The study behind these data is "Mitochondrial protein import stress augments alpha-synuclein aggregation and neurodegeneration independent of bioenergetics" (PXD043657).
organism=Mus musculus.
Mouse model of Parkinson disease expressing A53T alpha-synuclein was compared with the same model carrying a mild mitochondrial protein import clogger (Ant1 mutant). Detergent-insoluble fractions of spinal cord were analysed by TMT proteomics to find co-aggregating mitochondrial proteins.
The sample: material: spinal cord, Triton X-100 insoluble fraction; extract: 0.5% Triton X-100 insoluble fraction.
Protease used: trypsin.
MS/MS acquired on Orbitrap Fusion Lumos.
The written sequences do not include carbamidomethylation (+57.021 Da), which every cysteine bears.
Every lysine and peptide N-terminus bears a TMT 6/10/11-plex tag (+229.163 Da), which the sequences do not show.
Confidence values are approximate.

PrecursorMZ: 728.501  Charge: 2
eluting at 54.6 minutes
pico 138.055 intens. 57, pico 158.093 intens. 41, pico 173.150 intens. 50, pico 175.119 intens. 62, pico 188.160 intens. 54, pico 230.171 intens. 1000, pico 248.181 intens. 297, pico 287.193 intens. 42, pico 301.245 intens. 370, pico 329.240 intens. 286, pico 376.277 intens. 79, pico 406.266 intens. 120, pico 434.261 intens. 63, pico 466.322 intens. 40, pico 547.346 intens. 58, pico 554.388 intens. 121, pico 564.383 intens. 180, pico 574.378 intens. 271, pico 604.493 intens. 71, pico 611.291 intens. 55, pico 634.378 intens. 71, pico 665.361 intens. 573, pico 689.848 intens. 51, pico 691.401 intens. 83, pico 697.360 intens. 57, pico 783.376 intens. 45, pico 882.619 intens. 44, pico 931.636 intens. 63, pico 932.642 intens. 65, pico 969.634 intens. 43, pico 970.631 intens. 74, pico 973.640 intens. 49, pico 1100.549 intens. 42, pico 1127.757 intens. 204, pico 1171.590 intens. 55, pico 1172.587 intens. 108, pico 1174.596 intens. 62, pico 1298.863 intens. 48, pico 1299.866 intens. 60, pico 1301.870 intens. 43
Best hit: VPVKPTK (0.90)
Elemental formula: C60[13C]12H125N12[15N]3O15
Calculated mass: 1454.9793 Da
Backbone bonds with an ion: 4 of 6
Taxon: Mus musculus
Precursor neutral mass: 1454.987 Da
Order not fixed by the main ion series: P2-V3, P5-T6
Peaks accounted for:
pico 138.055 intens. 57 <?>, pico 158.093 intens. 41 <?>, pico 173.150 intens. 50 <?>, pico 175.119 intens. 62 <?>, pico 188.160 intens. 54 <?>, pico 230.171 intens. 1000 <cleaved tag>, pico 248.181 intens. 297 <?>, pico 287.193 intens. 42 <?>, pico 301.245 intens. 370 <a1>, pico 329.240 intens. 286 <b1>, pico 376.277 intens. 79 <y1>, pico 406.266 intens. 120 <?>, pico 434.261 intens. 63 <?>, pico 466.322 intens. 40 <y4++>, pico 547.346 intens. 58 <?>, pico 554.388 intens. 121 <internal PVK>, pico 564.383 intens. 180 <y6++>, pico 574.378 intens. 271 <y3>, pico 604.493 intens. 71 <?>, pico 611.291 intens. 55 <?>, pico 634.378 intens. 71 <?>, pico 665.361 intens. 573 <?>, pico 689.848 intens. 51 <?>, pico 691.401 intens. 83 <?>, pico 697.360 intens. 57 <?>, pico 783.376 intens. 45 <?>, pico 882.619 intens. 44 <b4>, pico 931.636 intens. 63 <y4>, pico 932.642 intens. 65 <y4 iso1>, pico 969.634 intens. 43 <?>, pico 970.631 intens. 74 <?>, pico 973.640 intens. 49 <?>, pico 1100.549 intens. 42 <?>, pico 1127.757 intens. 204 <y6>, pico 1171.590 intens. 55 <?>, pico 1172.587 intens. 108 <?>, pico 1174.596 intens. 62 <?>, pico 1298.863 intens. 48 <?>, pico 1299.866 intens. 60 <?>, pico 1301.870 intens. 43 <?>